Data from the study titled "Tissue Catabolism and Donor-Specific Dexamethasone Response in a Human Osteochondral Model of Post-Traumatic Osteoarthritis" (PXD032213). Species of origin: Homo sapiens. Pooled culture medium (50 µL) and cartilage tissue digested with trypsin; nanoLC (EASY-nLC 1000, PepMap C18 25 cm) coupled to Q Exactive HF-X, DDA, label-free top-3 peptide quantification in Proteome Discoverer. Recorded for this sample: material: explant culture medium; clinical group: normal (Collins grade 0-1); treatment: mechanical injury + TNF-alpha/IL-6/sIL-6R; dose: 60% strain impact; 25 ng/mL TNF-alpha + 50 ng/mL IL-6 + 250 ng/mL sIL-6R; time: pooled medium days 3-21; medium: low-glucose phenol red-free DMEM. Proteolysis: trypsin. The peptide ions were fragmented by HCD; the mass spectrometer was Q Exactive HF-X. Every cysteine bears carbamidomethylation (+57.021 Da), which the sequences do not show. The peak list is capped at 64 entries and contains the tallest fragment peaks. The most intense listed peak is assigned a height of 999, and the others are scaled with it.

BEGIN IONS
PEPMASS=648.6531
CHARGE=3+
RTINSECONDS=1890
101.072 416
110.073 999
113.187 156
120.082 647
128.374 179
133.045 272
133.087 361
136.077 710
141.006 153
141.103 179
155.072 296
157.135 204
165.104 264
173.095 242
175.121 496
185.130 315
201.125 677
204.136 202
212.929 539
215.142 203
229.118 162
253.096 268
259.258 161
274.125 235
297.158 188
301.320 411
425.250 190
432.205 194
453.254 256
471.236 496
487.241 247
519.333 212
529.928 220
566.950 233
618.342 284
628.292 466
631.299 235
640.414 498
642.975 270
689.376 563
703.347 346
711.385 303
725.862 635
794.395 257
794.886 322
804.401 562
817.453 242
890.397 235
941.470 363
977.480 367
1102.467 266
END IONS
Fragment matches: imm H = 110.073; a2 = 201.125; y12(2+) = 725.862; y6 = 689.376; y7 = 804.401; y1 = 175.121; y8(2+) = 471.236; b10(2+) = 628.292; imm Q = 101.072; y8 = 941.470; y5 = 618.342; imm C(cam) = 133.045; precursor-NH3(3+) = 642.975; y13(2+) = 794.395; b5 = 631.299; b7 = 890.397; y13(3+) = 529.928; b2 = 229.118
Sequences that fit:
1. DLQHHCVIHDAWSGLR (prob. 99%)
PTMs: only the fixed ones
Chemical formula: C84H126N28O24S
Intensity explained: 44%
Bonds covered: 10 of 15
Source protein: Interleukin-6 receptor subunit alpha (IL6R, P08887)
Location: 272-287
Observed mass: 1942.937 Da
Order not fixed by the main ion series: D1-L2, C6-V7, W12-L15